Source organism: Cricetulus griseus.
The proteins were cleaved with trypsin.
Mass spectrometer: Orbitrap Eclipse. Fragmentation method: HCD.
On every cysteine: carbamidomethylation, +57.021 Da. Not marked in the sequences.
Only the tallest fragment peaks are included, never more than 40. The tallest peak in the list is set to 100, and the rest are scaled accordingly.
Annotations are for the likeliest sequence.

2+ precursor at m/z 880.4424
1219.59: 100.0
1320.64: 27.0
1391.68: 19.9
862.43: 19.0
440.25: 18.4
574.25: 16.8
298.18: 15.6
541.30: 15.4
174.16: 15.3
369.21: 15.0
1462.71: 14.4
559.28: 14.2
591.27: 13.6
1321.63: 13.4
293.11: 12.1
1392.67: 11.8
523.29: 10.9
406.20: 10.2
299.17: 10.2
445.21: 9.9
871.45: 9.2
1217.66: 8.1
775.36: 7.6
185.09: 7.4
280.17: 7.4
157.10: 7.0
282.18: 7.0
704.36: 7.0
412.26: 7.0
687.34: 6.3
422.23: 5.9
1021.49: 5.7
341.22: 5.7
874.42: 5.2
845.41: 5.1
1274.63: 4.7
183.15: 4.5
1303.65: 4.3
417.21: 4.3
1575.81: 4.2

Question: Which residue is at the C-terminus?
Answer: Arginine [R].

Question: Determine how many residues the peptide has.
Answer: The peptide is 17 residues long.

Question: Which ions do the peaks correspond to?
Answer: 559.28 (y5); 775.36 (y7 +TD); 874.42 (y8 +V); 1021.49 (y9 +F); 1219.59 (y11 +PT); 1320.64 (y12 +T); 1391.68 (y13 +A); 1462.71 (y14 +A); 1575.81 (y15 +L); 185.09 (b2 +SP); 298.18 (b3 +L); 369.21 (b4 +A); 440.25 (b5 +A); 541.30 (b6 +T); 687.34 (y13-H2O(2+)); 280.17 (b3-H2O); 422.23 (b5-H2O); 523.29 (b6-H2O); 157.10 (a2); 341.22 (a4); 412.26 (a5); 871.45 (prec-H2O(2+)); 282.18 (internal PLA)

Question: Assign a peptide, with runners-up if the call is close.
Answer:
  SPLAATPTFVTDGETPR - 0.99